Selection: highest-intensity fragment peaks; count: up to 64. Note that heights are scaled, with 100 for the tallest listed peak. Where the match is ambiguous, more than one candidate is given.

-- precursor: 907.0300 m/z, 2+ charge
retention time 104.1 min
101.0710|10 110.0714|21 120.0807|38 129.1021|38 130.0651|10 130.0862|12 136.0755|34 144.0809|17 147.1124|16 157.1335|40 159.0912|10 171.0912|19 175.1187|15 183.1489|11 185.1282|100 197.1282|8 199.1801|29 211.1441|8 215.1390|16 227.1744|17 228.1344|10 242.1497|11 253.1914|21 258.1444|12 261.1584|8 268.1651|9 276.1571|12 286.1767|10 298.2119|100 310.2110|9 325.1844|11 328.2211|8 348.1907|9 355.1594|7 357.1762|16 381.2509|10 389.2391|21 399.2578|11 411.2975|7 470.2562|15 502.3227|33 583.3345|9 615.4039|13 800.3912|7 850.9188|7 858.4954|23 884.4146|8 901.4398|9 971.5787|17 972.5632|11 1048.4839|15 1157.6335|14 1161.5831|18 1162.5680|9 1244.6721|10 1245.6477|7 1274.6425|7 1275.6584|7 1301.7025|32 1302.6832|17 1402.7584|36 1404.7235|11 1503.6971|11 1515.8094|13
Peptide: ALIITGSWLNEILLEK
Confidence: very high, 99%
Lower-ranked matches: n/a
Modified residues: none; Molecular formula: C85H141N19O24; Calculated monoisotopic mass: 1812.0397 Da; Mass error: +3.2 ppm; Backbone bonds with an ion: 13 of 15; Protein match: Phospholipid-transporting ATPase IC (ATP8B1, O43520); Residues: 798-813; Organism: Homo sapiens; Stretches of unproven order: A1-L2, N10-E11
Marked peaks: 129.10 = y1-18 | 130.09 = y1-17 | 147.11 = y1 | 157.13 = a2 | 159.09 = imm W | 185.13 = b2 | 197.13 = internal-IT-18 | 199.18 = internal-LI-28 | 215.14 = internal-IT | 227.17 = internal-LI | 228.13 = internal-LN | 258.14 = y2-18 | 276.16 = y2 | 298.21 = b3 | 310.21 = internal-IIT-18 | 328.22 = internal-IIT | 357.18 = internal-LNE | 389.24 = y3 | 411.30 = b4 | 502.32 = y4 | 615.40 = y5 | 858.50 = y7 | 971.58 = y8 | 1157.63 = y9 | 1244.67 = y10 | 1301.70 = y11 | 1402.76 = y12

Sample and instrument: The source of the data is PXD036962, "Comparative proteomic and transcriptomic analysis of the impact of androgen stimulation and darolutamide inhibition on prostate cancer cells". Species: Homo sapiens. VCaP cells lysed in 5% SDS, trypsin digestion (S-trap), high-pH reverse phase fractionation into 6 fractions, 2 h nanoLC-MS/MS on Q Exactive Plus, label-free quantification with MaxQuant. Sample conditions: strain: VCaP; material: prostate cancer cell line. The peptides come from proteins digested with trypsin. The measurements used Q Exactive Plus as the mass spectrometer and HCD for fragmentation.